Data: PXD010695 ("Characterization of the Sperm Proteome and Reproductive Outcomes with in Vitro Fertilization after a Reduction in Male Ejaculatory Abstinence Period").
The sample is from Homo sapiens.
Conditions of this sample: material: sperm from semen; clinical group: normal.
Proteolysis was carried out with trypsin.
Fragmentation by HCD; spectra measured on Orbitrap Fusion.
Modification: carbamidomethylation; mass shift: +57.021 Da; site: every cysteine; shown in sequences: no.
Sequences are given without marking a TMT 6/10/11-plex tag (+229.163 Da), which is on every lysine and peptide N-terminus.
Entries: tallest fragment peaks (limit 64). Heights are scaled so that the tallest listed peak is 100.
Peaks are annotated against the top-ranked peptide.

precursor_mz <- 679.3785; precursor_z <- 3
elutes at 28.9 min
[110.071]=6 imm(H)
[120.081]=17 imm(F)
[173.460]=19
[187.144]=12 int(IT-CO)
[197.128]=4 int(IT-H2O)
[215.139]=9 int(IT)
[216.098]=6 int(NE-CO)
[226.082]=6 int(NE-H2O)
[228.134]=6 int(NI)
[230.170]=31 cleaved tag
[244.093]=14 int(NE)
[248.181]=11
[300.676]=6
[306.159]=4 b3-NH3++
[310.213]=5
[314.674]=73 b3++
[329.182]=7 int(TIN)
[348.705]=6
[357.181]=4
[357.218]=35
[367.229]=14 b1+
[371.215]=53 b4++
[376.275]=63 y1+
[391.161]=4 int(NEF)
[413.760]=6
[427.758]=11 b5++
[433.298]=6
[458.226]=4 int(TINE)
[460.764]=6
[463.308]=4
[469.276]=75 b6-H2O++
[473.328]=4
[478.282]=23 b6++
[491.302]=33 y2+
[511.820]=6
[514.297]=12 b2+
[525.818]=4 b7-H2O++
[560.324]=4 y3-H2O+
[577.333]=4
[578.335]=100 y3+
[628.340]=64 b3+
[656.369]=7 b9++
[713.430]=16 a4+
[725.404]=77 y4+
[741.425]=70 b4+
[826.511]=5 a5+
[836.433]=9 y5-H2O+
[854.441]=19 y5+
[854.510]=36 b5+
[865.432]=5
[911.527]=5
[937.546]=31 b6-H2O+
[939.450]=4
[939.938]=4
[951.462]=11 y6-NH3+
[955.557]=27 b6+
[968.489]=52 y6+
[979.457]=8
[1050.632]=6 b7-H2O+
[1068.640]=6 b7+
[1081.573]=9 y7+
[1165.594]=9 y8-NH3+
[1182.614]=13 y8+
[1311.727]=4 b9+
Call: HFNIITINEFSDK
Match confidence: very strong, 99%
Modifications: only the fixed ones; Chemical formula: C88[13C]8H148N20[15N]2O26; Error: -0.4 ppm; Neutral mass: 2035.114 Da; Order not fixed by the main ion series: none